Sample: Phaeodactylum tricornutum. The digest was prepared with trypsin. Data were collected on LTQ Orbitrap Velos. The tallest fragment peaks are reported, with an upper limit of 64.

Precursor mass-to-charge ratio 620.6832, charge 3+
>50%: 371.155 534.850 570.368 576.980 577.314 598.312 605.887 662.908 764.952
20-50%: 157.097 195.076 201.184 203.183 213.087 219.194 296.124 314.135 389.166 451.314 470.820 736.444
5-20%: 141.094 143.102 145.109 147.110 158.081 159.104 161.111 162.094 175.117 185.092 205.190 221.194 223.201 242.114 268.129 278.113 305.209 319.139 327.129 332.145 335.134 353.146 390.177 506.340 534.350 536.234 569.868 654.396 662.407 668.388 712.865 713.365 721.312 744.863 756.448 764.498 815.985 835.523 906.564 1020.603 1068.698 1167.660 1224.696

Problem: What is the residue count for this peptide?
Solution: It contains 13 residues.

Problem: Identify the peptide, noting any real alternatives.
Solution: [Acetyl]-STTGFNAAGAGK[iTRAQ8plex]K[iTRAQ8plex]
Posterior probability: 99%

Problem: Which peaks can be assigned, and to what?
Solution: 451.314 [y1] | 470.820 [y3^2] | 506.340 [y4^2] | 1068.698 [y5] | 534.850 [y5^2] | 570.368 [y6^2] | 605.887 [y7^2] | 662.908 [y8^2] | 736.444 [y9^2] | 764.952 [y10^2] | 332.145 [b3] | 389.166 [b4] | 536.234 [b5] | 721.312 [b7] | 654.396 [y8-NH3^2] | 756.448 [y10-NH3^2] | 213.087 [b2-H2O] | 314.135 [b3-H2O] | 371.155 [b4-H2O] | 319.139 [int(GFN)] | 390.177 [int(GFNA)] | 305.209 [tag ion]

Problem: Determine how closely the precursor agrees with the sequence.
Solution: The theoretical m/z is 620.6860, which gives an error of -4.5 ppm.